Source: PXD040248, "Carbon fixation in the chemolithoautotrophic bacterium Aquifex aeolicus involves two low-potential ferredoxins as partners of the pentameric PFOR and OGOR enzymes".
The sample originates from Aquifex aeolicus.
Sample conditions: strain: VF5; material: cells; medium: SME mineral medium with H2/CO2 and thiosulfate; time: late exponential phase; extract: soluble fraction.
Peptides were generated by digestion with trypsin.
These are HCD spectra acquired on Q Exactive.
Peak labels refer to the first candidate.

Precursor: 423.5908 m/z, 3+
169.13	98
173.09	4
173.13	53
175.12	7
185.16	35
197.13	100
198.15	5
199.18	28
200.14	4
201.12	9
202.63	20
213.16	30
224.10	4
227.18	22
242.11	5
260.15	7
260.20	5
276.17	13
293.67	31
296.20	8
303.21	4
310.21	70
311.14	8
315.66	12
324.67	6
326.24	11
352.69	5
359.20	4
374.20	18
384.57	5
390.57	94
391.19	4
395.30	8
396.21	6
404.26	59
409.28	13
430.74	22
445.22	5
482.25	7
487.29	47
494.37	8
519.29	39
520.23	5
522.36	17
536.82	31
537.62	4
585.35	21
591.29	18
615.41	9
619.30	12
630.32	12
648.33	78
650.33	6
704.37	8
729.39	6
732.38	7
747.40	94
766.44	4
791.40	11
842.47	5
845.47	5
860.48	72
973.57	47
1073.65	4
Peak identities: y2 +RK (303.21); y3 +T (404.26); y3(2+) (202.63); y4 +D (519.29); y4(2+) (260.15); y5 +E (648.33); y5(2+) (324.67); y6 +V (747.40); y6(2+) (374.20); y7 +I (860.48); y7(2+) (430.74); y8 +I (973.57); y8(2+) (487.29); y9(2+) +V (536.82); y10(2+) +P (585.35); y10(3+) (390.57); b2 +VP (197.13); b3 +V (296.20); b4 +I (409.28); b5 +I (522.36); y5-18 (630.32); y5-18(2+) (315.66); y6-18 (729.39); y7-18 (842.47); a2 (169.13); a5 (494.37); int VI-28 (185.16); int II-28 (199.18); int VI (213.16); int II (227.18); int PVI (310.21); int VII (326.24)
Top hit: VPVIIVEDTRK
Conf.: very strong
Modifications: none
Molecular formula: C57H101N15O17
Calculated mass: 1267.7500 Da
Cleavages seen: 9 of 10
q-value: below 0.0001
Protein: UDP-N-acetylmuramoyl-L-alanyl-D-glutamate--2,6-diaminopimelate ligase (murE, O67631)
Species: Aquifex aeolicus